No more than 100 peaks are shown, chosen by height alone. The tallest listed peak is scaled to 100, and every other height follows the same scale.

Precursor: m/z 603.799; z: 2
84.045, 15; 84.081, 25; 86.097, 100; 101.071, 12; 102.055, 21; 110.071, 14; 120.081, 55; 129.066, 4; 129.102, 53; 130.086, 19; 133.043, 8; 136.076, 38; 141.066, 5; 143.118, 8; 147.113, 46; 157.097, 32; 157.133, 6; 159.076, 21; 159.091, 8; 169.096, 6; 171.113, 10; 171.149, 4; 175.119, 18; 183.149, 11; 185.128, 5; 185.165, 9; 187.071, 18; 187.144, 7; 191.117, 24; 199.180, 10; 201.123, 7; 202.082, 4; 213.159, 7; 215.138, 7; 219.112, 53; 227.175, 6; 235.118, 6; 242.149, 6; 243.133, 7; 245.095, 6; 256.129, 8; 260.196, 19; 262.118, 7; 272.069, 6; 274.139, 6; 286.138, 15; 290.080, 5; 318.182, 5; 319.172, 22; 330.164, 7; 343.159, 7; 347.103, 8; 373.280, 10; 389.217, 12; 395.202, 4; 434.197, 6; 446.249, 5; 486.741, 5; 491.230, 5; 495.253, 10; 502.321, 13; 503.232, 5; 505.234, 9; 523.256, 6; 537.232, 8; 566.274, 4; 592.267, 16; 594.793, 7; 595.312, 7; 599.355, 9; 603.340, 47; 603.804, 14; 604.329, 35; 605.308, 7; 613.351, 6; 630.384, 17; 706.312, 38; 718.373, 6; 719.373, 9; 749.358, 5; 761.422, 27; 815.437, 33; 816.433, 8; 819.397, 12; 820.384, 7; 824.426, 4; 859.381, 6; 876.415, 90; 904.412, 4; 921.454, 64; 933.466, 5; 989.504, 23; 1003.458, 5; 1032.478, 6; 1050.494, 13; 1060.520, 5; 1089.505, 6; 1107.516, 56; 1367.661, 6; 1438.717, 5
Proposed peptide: VGEC[Carbamidomethyl]MQELIK (almost certain)
Chemical formula: C50H87N13O17S2
Share of listed intensity explained: 39%
Bonds covered: 9 of 9
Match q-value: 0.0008
Measured neutral mass: 1205.583 Da
Order not shown by the fragments: none
Labelled peaks:
* 86.097 = immonium L/I
* 921.454 = y7
* 1107.516 = y9
* 129.102 = a2
* 147.113 = y1
* 157.097 = b2
* 761.422 = y6
* 84.081 = immonium K-NH3
* 102.055 = immonium E
* 130.086 = y1-NH3
* 260.196 = y2
* 630.384 = y5
* 286.138 = b3
* 84.045 = immonium E-H2O
* 1050.494 = y8
* 502.321 = y4
* 101.071 = immonium Q
* 373.280 = y3
* 133.043 = immonium C(cam)
* 347.103 = GEC[Carbamidomethyl] internal
* 594.793 = precursor-H2O(2+)
* 1032.478 = y8-H2O
* 1089.505 = y9-H2O
* 613.351 = y5-NH3

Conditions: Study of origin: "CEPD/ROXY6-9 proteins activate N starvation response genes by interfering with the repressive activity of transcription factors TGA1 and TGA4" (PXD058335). The sample under study is from Arabidopsis thaliana. Sample details: strain: Col-0; material: root; treatment: biotin 150 µM, 1 h; extract: streptavidin pull-down of biotinylated proteins. Digest: trypsin. Recorded on Q Exactive HF. These are deconvoluted peaks, so an ion of higher charge, the precursor included, can appear at its 1+ m/z.